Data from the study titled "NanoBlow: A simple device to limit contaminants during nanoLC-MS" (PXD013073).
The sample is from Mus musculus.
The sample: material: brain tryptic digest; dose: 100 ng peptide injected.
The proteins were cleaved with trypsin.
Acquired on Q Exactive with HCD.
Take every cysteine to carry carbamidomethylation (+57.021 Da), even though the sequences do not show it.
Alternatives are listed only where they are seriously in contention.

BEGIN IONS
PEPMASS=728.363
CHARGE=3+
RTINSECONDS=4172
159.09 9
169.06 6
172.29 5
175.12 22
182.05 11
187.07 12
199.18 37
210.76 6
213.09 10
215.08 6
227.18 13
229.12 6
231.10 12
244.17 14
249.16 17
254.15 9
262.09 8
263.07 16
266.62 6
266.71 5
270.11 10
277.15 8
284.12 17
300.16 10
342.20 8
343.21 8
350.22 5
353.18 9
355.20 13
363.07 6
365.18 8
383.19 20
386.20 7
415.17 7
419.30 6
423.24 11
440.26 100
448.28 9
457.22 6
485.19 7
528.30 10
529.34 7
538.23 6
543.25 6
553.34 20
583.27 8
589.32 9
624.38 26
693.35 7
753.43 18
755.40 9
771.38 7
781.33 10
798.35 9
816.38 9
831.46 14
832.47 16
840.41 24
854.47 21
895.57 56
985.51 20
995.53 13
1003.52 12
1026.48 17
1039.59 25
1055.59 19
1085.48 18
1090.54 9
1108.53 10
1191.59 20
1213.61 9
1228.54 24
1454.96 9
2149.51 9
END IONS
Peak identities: 175.12 (y1+), 343.21 (y3+), 440.26 (y4+), 553.34 (y5+), 624.38 (y6+), 753.43 (y7+), 854.47 (y8+), 985.51 (y9+), 816.38 (b7+), 1085.48 (b10+), 423.24 (y4-NH3+), 353.18 (b3-NH3+), 270.11 (PDG internal), 383.19 (PDGI internal)
Candidate sequences:
- QLQEETSPDGIMTEALPPAR | very strong
Formula: C92H151N25O34S
Matched intensity: 31%
Bonds covered: 10 of 19
Neutral mass: 2182.067 Da
Stretches of unproven order: Q1-S7, P8-G10, P18-A19